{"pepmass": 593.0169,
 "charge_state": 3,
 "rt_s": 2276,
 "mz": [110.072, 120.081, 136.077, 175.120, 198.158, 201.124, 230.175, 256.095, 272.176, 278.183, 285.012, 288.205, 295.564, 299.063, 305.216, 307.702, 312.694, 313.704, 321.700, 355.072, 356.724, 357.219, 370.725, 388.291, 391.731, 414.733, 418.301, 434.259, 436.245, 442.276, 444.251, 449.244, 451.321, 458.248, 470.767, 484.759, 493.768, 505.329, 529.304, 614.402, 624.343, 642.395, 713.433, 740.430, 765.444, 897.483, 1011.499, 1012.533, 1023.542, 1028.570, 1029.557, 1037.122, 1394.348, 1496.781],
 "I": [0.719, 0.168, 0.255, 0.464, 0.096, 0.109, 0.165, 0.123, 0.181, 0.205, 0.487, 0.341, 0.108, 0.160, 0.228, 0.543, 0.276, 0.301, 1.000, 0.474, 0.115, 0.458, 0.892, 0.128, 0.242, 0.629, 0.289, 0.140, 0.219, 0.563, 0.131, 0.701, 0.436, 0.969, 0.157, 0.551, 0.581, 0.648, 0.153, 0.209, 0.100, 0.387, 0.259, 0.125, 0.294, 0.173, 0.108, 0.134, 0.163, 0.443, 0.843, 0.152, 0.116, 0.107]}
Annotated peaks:
b4^2: 370.725
immonium H: 110.072
b1: 442.276
y1: 451.321
b3^2: 313.704
intact tag: 305.216
b5^2: 436.245
b2^2: 278.183
ID: (+304.21)-HIANMVENLK(+304.21)
Confidence: 99%
Modifications: a TMTpro tag on the N-terminus and a TMTpro tag on K10
Elemental formula: C66[13C]14H135N17[15N]4O21S
Mass error: +4.2 ppm
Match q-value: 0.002
Taxon: Mus musculus
Precursor neutral mass: 1776.029 Da

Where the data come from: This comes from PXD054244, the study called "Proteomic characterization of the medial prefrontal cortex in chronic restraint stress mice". The sample is from Mus musculus. Recorded for this sample: material: medial prefrontal cortex. The peptides come from proteins digested with trypsin. Instrument: Orbitrap Fusion Lumos.